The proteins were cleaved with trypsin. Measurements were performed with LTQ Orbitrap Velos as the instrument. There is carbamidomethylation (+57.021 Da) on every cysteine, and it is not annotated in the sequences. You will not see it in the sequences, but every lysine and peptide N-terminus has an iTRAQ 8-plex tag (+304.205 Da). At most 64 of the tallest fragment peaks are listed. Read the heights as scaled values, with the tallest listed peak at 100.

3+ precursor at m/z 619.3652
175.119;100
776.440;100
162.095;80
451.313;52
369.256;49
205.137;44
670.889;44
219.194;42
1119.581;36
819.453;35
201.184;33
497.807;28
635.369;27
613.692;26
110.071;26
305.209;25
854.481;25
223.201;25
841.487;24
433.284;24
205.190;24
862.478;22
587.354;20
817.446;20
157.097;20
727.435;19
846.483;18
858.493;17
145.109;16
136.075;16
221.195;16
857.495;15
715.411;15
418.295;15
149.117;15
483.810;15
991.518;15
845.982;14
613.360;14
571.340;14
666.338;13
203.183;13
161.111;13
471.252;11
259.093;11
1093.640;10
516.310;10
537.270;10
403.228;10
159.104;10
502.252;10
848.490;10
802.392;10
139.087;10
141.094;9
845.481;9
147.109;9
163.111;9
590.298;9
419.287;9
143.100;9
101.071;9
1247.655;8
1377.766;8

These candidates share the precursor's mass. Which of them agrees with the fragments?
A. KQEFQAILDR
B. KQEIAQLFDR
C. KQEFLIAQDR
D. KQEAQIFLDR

A, which is KQEFQAILDR.

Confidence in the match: very high
Ions assigned: {"y1 +R": 175.119, "y3 +LD": 403.228, "y4 +I": 516.310, "y5 +A": 587.354, "y6 +Q": 715.411, "y7 +F": 862.478, "y8 +E": 991.518, "y9 +Q": 1119.581, "b1++ +K": 369.256, "b2++ +Q": 433.284, "b3++ +E": 497.807, "b4++ +F": 571.340, "b5++ +Q": 635.369, "b6++ +A": 670.889, "b7++ +I": 727.435, "b9++ +LD": 841.487, "precursor-H2O+++": 613.360, "precursor-NH3+++": 613.692, "imm Q": 101.071, "cleaved tag": 305.209}